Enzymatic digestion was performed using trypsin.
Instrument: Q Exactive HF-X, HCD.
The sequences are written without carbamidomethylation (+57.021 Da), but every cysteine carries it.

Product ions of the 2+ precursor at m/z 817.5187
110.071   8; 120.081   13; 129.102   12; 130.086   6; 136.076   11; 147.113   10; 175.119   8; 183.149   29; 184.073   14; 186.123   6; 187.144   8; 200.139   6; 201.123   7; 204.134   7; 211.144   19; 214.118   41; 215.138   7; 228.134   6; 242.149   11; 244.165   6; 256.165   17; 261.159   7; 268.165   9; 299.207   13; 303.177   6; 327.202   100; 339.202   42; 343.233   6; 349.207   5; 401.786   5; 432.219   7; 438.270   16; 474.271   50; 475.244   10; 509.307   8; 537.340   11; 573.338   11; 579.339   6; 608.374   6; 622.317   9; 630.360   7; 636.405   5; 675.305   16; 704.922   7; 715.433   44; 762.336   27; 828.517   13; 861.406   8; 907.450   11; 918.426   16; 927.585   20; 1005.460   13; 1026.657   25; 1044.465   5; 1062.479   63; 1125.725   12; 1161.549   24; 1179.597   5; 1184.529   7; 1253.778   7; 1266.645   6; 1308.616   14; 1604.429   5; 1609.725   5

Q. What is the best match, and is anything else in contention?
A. VAPIQVVVIPVGLTTK
How sure: 0.99
Could also be: -

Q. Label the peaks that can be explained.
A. y1 147.113; y3 349.207; y7 715.433; y8 828.517; y9 927.585; y10 1026.657; y11 1125.725; y12 1253.778; b3 268.165; b5 509.307; b6 608.374; y1-H2O 129.102; y1-NH3 130.086

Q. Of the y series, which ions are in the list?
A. y1, y3, y7, y8, y9, y10, y11 and y12.

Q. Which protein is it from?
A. proline--tRNA ligase (A0A0F7SWX8), residues 499 to 514.